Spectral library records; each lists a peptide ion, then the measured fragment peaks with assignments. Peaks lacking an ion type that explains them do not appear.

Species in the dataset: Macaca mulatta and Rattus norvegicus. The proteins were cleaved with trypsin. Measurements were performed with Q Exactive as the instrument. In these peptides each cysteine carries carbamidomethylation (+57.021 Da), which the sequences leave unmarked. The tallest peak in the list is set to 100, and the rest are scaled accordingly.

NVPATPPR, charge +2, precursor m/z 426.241
#1 70.07 81 [imm. P]
#2 72.08 44 [imm. V]
#3 74.06 10 [imm. T]
#4 141.10 32 [PA-CO internal]
#5 155.08 7 [AT-H2O internal]
#6 169.10 43 [PA internal]
#7 173.09 6 [AT internal]
#8 175.12 19 [y1]
#9 186.12 100 [a2]
#10 214.12 14 [b2]
#11 226.63 7 [y4-H2O++]
#12 270.15 9 [PAT internal]
#13 272.17 35 [y2]
#14 310.68 26 [y6-H2O++]
#15 319.68 44 [y6++]
#16 352.20 10 [y3-NH3]
#17 369.22 26 [y3]
#18 470.27 35 [y4]
#19 523.30 5 [y5-H2O]
#20 541.31 27 [y5]
#21 638.36 84 [y6]
Match confidence: 99%

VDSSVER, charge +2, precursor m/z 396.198
#1 60.05 5 [imm. S]
#2 72.08 100 [imm. V]
#3 84.04 33 [imm. E-H2O]
#4 88.04 5 [imm. D]
#5 102.05 8 [imm. E]
#6 112.09 7 [imm. R-NH3]
#7 129.11 2 [imm. R]
#8 158.09 2 [y1-NH3]
#9 175.12 34 [y1]
#10 187.11 19 [a2]
#11 215.10 14 [b2]
#12 286.15 2 [y2-H2O]
#13 287.13 5 [y2-NH3]
#14 304.16 21 [y2]
#15 387.19 13 [parent-H2O++]
#16 403.23 6 [y3]
#17 490.26 6 [y4]
#18 577.29 42 [y5]
#19 674.31 7 [y6-H2O]
#20 692.32 26 [y6]
Match confidence: 99%

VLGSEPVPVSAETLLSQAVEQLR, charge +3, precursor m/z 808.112
#1 169.13 10 [PV-CO internal]
#2 175.12 19 [y1]
#3 185.16 16 [a2]
#4 197.13 9 [PV internal]
#5 213.16 14 [b2]
#6 216.10 5 [SQ internal]
#7 266.15 4 [PVS-H2O internal]
#8 284.16 4 [PVS internal]
#9 288.20 10 [y2]
#10 371.15 4 [GSEP internal]
#11 387.18 4 [LGSE internal]
#12 413.23 4 [y7-H2O++]
#13 416.26 21 [y3]
#14 468.24 12 [b5-H2O]
#15 484.24 16 [PVSAE internal]
#16 486.25 13 [b5]
#17 545.30 33 [y4]
#18 585.28 4 [PVSAET internal]
#19 644.37 45 [y5]
#20 664.37 9 [b7-H2O]
#21 682.37 35 [b7]
#22 698.37 8 [y6-NH3]
#23 715.40 47 [y6]
#24 826.44 10 [y7-NH3]
#25 843.46 36 [y7]
#26 878.49 11 [b9]
#27 913.47 7 [y8-NH3]
#28 930.49 100 [y8]
#29 965.52 3 [b10]
#30 1043.58 51 [y9]
#31 1156.67 8 [y10]
#32 1165.61 4 [b12]
#33 1248.64 16 [b13-H2O]
#34 1257.70 5 [y11]
#35 1544.81 5 [y14]
Match confidence: 99%

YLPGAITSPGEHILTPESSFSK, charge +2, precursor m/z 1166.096
#1 226.12 50 [PGA internal]
#2 234.14 13 [y2]
#3 249.16 26 [a2]
#4 277.15 10 [b2]
#5 339.20 37 [LPGA internal]
#6 381.21 12 [y3]
#7 440.25 12 [PGAIT internal]
#8 468.25 11 [y4]
#9 502.27 18 [b5]
#10 527.28 19 [PGAITS internal]
#11 534.27 6 [PGEHI internal]
#12 555.28 22 [y5]
#13 587.35 6 [a6]
#14 615.35 11 [b6]
#15 647.35 7 [PGEHIL internal]
#16 763.36 7 [y7-H2O]
#17 764.88 12 [y14++]
#18 781.37 100 [y7]
#19 785.41 6 [b8-H2O]
#20 808.40 6 [y15++]
#21 858.93 7 [y16++]
#22 882.42 48 [y8]
#23 915.47 5 [y17++]
#24 995.50 42 [y9]
#25 1019.02 12 [y20-H2O++]
#26 1028.02 99 [y20++]
#27 1108.59 18 [y10]
#28 1223.60 10 [b12]
#29 1245.65 21 [y11]
#30 1336.68 10 [b13]
#31 1431.71 11 [y13]
#32 1449.76 9 [b14]
#33 1510.75 9 [y14-H2O]
#34 1528.76 96 [y14]
#35 1532.79 9 [b15-H2O]
#36 1550.81 13 [b15]
#37 1597.77 6 [y15-H2O]
#38 1615.79 36 [y15]
#39 1716.84 53 [y16]
#40 1829.92 13 [y17]
#41 1958.00 6 [y19]
#42 2055.04 14 [y20]
Match confidence: 99%

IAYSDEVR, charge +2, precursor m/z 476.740
#1 72.08 30 [imm. V]
#2 84.04 13 [imm. E-H2O]
#3 86.10 100 [imm. L/I]
#4 102.06 21 [imm. E]
#5 112.09 3 [imm. R-NH3]
#6 136.08 35 [imm. Y]
#7 157.13 20 [a2]
#8 158.09 4 [y1-NH3]
#9 175.12 25 [y1]
#10 185.13 14 [b2]
#11 274.19 8 [y2]
#12 403.23 6 [y3]
#13 605.29 13 [y5]
#14 768.35 19 [y6]
#15 839.38 12 [y7]
Match confidence: 99%

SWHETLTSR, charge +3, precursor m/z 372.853
#1 84.04 8 [imm. E-H2O]
#2 86.10 99 [imm. L/I]
#3 102.06 11 [imm. E]
#4 110.07 33 [imm. H]
#5 158.09 9 [y1-NH3]
#6 159.09 8 [imm. W]
#7 175.12 36 [y1]
#8 187.14 5 [TL-CO internal]
#9 215.14 7 [TL internal]
#10 239.11 5 [HE-CO internal]
#11 245.12 8 [y2-NH3]
#12 246.12 10 [a2]
#13 262.15 29 [y2]
#14 267.11 14 [HE internal]
#15 312.13 5 [b5-H2O++]
#16 324.14 15 [WH internal]
#17 345.19 5 [y3-H2O]
#18 346.17 7 [y3-NH3]
#19 350.14 7 [HET-H2O internal]
#20 363.20 100 [y3]
#21 368.16 7 [HET internal]
#22 411.18 12 [b3]
#23 413.21 6 [y7-H2O++]
#24 422.22 9 [y7++]
#25 476.28 23 [y4]
#26 506.75 9 [y8-NH3++]
#27 540.22 14 [b4]
#28 559.32 5 [y5-H2O]
#29 577.33 9 [y5]
#30 623.26 13 [b5-H2O]
#31 641.26 14 [b5]
#32 688.36 7 [y6-H2O]
#33 706.37 14 [y6]
Match confidence: 99%